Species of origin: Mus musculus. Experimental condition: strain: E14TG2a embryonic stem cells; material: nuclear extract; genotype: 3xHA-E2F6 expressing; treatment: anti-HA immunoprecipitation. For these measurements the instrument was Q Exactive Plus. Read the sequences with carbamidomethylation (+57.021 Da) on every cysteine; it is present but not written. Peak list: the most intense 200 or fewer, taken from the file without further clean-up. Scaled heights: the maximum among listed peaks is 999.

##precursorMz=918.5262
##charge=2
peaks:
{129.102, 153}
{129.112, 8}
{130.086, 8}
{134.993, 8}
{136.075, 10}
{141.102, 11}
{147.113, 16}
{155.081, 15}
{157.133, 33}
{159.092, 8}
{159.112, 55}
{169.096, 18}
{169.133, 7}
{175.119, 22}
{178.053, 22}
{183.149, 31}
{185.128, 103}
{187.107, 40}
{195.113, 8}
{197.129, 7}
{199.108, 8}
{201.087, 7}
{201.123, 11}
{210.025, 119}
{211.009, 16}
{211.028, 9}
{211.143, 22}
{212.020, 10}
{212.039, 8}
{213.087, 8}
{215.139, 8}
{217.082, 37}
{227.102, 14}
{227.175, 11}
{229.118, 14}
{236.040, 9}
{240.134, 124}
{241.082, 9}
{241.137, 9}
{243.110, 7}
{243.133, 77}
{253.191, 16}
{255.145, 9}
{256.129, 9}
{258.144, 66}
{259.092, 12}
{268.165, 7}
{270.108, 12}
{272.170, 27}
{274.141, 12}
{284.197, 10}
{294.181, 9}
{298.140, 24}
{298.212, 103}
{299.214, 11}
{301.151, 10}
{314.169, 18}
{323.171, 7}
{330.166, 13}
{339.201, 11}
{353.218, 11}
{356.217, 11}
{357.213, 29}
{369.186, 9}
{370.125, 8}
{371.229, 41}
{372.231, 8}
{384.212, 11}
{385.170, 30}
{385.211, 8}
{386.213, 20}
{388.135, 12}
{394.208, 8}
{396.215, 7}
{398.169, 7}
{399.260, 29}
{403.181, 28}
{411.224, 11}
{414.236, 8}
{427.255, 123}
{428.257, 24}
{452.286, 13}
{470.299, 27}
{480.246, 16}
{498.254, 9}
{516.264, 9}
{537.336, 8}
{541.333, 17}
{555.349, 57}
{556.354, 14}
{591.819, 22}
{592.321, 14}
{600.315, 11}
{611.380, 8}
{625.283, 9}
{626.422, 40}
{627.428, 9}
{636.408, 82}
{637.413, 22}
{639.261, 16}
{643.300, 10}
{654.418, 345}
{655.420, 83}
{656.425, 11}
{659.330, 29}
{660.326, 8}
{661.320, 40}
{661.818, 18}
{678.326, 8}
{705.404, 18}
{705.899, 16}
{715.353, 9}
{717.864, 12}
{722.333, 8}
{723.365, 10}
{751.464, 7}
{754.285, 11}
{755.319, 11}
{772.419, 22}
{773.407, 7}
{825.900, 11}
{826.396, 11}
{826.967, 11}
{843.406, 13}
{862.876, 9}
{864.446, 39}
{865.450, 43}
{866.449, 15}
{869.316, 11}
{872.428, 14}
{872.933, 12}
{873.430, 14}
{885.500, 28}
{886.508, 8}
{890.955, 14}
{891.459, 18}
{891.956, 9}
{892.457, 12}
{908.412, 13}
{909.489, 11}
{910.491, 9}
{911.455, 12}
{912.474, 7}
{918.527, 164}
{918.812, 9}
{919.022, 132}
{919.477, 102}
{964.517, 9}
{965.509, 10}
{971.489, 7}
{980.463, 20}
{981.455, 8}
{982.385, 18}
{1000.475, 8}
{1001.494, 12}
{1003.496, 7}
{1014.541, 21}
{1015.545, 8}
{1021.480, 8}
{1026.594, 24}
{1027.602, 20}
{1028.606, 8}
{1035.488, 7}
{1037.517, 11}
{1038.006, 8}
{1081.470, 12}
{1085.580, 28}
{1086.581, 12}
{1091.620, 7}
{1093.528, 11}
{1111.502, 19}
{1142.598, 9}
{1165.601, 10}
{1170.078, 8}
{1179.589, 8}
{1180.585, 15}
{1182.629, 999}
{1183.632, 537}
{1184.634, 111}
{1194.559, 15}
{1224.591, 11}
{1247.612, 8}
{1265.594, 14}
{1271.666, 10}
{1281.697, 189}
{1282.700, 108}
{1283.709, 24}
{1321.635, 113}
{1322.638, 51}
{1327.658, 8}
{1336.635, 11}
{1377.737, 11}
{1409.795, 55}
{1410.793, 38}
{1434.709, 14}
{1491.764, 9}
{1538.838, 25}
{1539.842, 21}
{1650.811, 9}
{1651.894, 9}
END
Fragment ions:
y1 +R	175.119
y2 +P	272.170
y3 +N	386.213
y5 +CL	659.330
y6 +I	772.419
y7 +L	885.500
y8 +E	1014.541
y9 +A	1085.580
y10 +P	1182.629
y10++	591.819
y11 +V	1281.697
y12 +K	1409.795
y12++	705.404
y13 +E	1538.838
b2 +AL	185.128
b3 +L	298.212
b4 +E	427.255
b5 +K	555.349
b6 +V	654.418
b7 +P	751.464
y2-NH3	255.145
y3-NH3	369.186
y10-NH3	1165.601
b5-H2O	537.336
b6-H2O	636.408
a2	157.133
a4	399.260
a6	626.422
precursor++	918.527
internal PA-CO	141.102
internal PA	169.096
internal VP-CO	169.133
internal VP	197.129
internal AE	201.087
internal LE-CO	215.139
internal LL	227.175
internal EK-H2O	240.134
internal LE	243.133
internal EK	258.144
internal VPA	268.165
internal PAE	298.140
internal AEL	314.169
internal EKV-H2O	339.201
internal LEK-H2O	353.218
internal LLE	356.217
internal EKV	357.213
internal LEK	371.229
internal PAEL	411.224
internal LEKV	470.299
imm R	129.112
internal EK-H2O 13C	241.137
b3 13C	299.214
internal LEK 13C	372.231
b4 13C	428.257
b5 13C	556.354
y10++ 13C	592.321
a6 13C	627.428
b6-H2O 13C	637.413
b6 13C	655.420
b6 13C2	656.425
y5 13C	660.326
y12++ 13C	705.899
y7 13C	886.508
precursor++ 13C	919.022
y8 13C	1015.545
y9 13C	1086.581
y10 13C	1183.632
y10 13C2	1184.634
y11 13C	1282.700
y11 13C2	1283.709
y12 13C	1410.793
y13 13C	1539.842
ID: ALLEKVPAELICLNPR
Certainty: confident
Chemical formula: C82H142N22O23S; Monoisotopic mass: 1835.0339 Da; Precursor mass error: +2.2 ppm; Intensity explained: 67%; Bonds covered: 13 of 15; Measured neutral mass: 1835.038 Da; Residues whose order the peaks leave open: A1-L2, C12-L13